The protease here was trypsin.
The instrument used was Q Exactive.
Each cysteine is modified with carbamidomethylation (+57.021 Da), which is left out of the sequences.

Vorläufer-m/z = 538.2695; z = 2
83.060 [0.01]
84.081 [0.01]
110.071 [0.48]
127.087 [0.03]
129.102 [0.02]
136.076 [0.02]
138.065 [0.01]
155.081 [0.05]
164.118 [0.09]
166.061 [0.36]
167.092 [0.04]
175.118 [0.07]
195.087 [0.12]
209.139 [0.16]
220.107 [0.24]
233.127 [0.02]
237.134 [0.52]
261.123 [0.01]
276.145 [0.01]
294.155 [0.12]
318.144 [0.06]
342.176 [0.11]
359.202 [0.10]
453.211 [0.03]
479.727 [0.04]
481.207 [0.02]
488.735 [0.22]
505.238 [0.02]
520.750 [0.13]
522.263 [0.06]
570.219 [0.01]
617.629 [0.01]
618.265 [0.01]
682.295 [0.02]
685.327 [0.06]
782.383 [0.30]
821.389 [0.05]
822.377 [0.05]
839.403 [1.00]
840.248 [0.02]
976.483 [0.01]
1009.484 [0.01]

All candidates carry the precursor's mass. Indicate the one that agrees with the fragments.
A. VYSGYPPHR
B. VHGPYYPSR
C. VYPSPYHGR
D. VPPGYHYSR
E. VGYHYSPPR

B - VHGPYYPSR.

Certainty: 0.99
Fragment assignments:
110.071 → immonium H
127.087 → internal-GP-CO
136.076 → immonium Y
155.081 → internal-GP
167.092 → internal-HG-CO
175.118 → y1+
195.087 → internal-HG
209.139 → a2+
233.127 → internal-PY-CO
237.134 → b2+
261.123 → internal-PY
276.145 → b3-H2O+
294.155 → b3+
318.144 → internal-GPY
342.176 → y3-NH3+
359.202 → y3+
479.727 → y8-H2O++
481.207 → internal-GPYY
488.735 → y8++
505.238 → y4-NH3+
522.263 → y4+
685.327 → y5+
782.383 → y6+
821.389 → y7-H2O+
822.377 → y7-NH3+
839.403 → y7+